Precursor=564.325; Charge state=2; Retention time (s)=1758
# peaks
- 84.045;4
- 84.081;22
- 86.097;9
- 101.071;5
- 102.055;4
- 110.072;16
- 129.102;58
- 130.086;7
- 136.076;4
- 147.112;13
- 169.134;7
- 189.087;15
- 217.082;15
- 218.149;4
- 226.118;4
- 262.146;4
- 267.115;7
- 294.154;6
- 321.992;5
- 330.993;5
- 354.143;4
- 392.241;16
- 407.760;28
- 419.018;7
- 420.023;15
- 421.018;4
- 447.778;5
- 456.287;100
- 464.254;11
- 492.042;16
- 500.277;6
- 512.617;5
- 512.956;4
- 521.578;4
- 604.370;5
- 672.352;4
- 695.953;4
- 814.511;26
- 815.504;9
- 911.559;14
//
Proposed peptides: {"SEPPLLRTSK": "highly likely"}
Molecular formula: C49H86N14O16
Calculated mass: 1126.6346 Da
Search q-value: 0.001
Source protein: Uridine-cytidine kinase-like 1 (Uckl1, Q91YL3)
Protein's organism: Mus musculus
Measured neutral mass: 1126.635 Da
Stretches of unproven order: S1-E2, P4-L5, L6-S9
Interpreted peaks: 456.287 is y8²⁺, 129.102 is y1-H2O, 407.760 is y7²⁺, 814.511 is y7, 84.081 is K-NH3 immonium, 189.087 is a2, 217.082 is b2, 911.559 is y8, 147.112 is y1, 86.097 is L/I immonium, 130.086 is y1-NH3, 447.778 is y8-NH3²⁺, 604.370 is y5, 102.055 is E immonium, 84.045 is E-H2O immonium

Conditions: The origin of the sample is Mus musculus. NP40 lysis; anti-ARAF immunoprecipitation with protein-A magnetic beads; on-bead trypsin/LysC digestion; C18 StageTip desalting; nanoLC on a 50 cm C18 column; Q Exactive HF-X, data-dependent top-20 HCD, label-free. Conditions of this sample: strain: NRAS-mutated mouse melanoma cells; material: cultured melanoma cells; medium: HAM F-12 with 10% fetal bovine serum; extract: anti-ARAF immunoprecipitation, on-bead tryptic digest. Proteins were subjected to digestion with trypsin. Fragment spectra were generated by HCD and measured on Q Exactive HF-X.